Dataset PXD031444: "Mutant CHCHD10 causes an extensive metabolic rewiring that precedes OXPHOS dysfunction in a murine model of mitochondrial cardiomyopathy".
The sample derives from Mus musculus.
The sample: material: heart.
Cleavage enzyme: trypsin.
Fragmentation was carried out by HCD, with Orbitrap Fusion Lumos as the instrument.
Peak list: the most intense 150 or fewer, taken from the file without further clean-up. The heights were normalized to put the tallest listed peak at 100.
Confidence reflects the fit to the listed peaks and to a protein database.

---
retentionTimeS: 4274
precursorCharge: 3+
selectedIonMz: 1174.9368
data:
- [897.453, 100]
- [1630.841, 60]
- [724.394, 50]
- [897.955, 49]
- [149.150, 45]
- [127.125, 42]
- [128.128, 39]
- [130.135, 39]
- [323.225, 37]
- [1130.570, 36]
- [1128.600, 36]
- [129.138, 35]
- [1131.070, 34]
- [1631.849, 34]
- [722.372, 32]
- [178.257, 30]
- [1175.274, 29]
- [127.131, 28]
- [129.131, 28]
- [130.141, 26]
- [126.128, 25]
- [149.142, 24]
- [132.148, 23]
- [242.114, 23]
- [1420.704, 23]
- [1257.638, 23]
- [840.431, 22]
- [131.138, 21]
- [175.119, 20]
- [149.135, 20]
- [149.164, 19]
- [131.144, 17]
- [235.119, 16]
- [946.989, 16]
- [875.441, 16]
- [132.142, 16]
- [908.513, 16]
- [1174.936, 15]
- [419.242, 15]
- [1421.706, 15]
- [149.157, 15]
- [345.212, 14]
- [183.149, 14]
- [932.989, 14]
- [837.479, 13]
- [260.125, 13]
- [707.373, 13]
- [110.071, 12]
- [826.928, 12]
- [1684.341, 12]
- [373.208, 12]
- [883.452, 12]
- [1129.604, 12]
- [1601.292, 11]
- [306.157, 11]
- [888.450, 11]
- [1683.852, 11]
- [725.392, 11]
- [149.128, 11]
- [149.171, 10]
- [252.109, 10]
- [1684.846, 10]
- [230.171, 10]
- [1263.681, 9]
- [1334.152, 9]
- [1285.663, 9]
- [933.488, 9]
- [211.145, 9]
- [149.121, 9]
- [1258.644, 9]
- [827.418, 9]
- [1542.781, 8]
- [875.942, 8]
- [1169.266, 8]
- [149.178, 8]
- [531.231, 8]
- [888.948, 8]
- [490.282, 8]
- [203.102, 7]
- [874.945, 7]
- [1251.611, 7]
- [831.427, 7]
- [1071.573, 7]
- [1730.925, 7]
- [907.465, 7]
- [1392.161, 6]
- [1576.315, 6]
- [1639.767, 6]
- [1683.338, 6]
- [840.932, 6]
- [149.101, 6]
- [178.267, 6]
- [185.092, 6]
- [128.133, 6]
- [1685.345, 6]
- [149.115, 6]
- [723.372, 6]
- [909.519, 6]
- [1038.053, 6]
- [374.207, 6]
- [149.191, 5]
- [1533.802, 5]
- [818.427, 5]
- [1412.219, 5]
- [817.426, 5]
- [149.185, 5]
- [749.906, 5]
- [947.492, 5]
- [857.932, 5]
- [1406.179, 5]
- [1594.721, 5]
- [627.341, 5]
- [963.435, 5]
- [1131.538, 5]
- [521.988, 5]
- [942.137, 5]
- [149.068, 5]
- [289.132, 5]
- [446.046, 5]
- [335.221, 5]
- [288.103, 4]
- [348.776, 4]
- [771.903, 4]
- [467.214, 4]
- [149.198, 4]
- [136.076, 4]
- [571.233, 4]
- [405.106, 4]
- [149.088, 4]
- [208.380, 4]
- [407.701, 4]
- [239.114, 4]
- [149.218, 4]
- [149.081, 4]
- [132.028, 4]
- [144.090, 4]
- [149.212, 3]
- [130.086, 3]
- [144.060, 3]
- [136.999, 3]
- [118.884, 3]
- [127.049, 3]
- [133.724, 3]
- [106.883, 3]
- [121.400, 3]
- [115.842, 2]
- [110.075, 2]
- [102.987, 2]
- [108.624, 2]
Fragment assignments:
b15(2+): 897.453
y14: 1630.841
y6: 724.394
b15(2+) 13C: 897.955
reporter ion: 127.125
reporter ion: 128.128
reporter ion: 130.135
y10: 1128.600
reporter ion: 129.138
y14 13C: 1631.849
prec(3+) 13C: 1175.274
reporter ion: 127.131
reporter ion: 129.131
reporter ion: 130.141
reporter ion: 126.128
reporter ion: 132.148
y12: 1420.704
y11: 1257.638
b14(2+): 840.431
reporter ion: 131.138
y1: 175.119
reporter ion: 131.144
internal-PH: 235.119
b16(2+): 946.989
reporter ion: 132.142
y8: 908.513
prec(3+): 1174.936
y3: 419.242
y12 13C: 1421.706
internal-PI-28: 183.149
y7: 837.479
y6-17: 707.373
H immonium: 110.071
y10 13C: 1129.604
y2: 306.157
b15-18(2+): 888.450
y6 13C: 725.392
internal-HN: 252.109
b10: 1285.663
internal-PI: 211.145
y11 13C: 1258.644
b13: 1542.781
prec-17(3+): 1169.266
b15-18(2+) 13C: 888.948
y4: 490.282
b14-18(2+): 831.427
y9: 1071.573
b14(2+) 13C: 840.932
reporter ion: 128.133
y8 13C: 909.519
internal-PIY: 374.207
y13: 1533.802
b16(2+) 13C: 947.492
y5: 627.341
y2-17: 289.132
Y immonium: 136.076
internal-TH: 239.114
Leading candidate: [TMTpro]-TTGIVLDSGDGVTHNVPIYEGYALPHAIMR, carrying a sodium ion in place of a proton (+21.982 Da) at an undetermined site
Posterior probability: 90%